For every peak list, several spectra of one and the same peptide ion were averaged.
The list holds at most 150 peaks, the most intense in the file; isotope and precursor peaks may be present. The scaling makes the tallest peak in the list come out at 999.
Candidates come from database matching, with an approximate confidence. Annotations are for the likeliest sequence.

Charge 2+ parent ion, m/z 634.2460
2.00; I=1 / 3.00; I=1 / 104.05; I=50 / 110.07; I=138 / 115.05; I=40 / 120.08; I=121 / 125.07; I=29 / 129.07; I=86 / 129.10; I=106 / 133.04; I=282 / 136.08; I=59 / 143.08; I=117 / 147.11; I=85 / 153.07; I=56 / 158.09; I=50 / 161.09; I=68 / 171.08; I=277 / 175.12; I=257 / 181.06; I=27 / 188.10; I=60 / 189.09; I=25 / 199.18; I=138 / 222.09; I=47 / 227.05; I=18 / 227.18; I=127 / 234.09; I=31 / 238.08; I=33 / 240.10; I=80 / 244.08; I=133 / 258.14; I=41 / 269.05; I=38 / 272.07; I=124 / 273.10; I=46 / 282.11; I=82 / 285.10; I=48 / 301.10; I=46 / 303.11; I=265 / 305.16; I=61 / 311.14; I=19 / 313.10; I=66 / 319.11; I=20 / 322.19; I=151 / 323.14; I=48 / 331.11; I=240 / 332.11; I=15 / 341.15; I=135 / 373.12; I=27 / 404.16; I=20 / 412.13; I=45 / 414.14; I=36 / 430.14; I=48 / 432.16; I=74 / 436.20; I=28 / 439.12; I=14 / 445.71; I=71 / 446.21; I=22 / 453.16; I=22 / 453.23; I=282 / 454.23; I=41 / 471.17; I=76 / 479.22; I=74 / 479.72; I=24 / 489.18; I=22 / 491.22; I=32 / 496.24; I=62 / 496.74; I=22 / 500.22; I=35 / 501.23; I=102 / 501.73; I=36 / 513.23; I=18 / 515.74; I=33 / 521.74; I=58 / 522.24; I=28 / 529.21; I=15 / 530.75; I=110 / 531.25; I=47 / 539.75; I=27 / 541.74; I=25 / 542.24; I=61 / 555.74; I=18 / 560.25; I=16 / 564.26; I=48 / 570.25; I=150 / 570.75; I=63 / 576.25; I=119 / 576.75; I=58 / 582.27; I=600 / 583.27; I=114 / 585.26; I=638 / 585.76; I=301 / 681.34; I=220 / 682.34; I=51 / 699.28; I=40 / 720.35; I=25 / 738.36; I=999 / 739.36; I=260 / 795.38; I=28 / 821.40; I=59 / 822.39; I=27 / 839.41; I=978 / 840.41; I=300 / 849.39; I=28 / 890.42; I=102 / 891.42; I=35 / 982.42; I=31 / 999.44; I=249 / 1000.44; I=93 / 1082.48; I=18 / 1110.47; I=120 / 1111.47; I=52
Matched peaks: 175.12 y1, 322.19 y2, 453.23 y3, 582.27 y4, 681.34 y5, 738.36 y6, 839.41 y7, 999.44 y8, 500.22 y8^2, 269.05 b2, 158.09 y1-17, 305.16 y2-17, 436.20 y3-17, 564.26 y4-18, 720.35 y6-18, 821.40 y7-18, 982.42 y8-17, 491.22 y8-18^2, 1082.48 y9-98, 541.74 y9-98^2, 171.08 b2-98, 331.11 b3-98, 432.16 b4-98, 489.18 b5-98, 585.26 precursor-98^2, 258.14 TGV internal, 301.10 C(cam)TG-18 internal, 319.11 C(cam)TG internal, 104.05 immonium M, 120.08 immonium F, 133.04 immonium C(cam), 332.11 b3-98+i, 454.23 y3+i, 583.27 y4+i, 585.76 precursor-98^2+i, 682.34 y5+i, 739.36 y6+i, 822.39 y7-18+i, 840.41 y7+i, 1000.44 y8+i
Candidate: ST(ph)C(cam)TGVEMFR
Posterior probability: 85%
Runners-up: S(ph)TC(cam)TGVEMFR - 10%
The doubt is over which residue is modified.
Modifications: phosphorylation on T2 and carbamidomethylation on C3
Calculated mass: 1266.4774 Da
Share of listed intensity explained: 63%
Bonds covered: 8 of 9
Residues whose order the peaks leave open: S1-T2

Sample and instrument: The sample is from Escherichia coli. The method of fragmentation was HCD.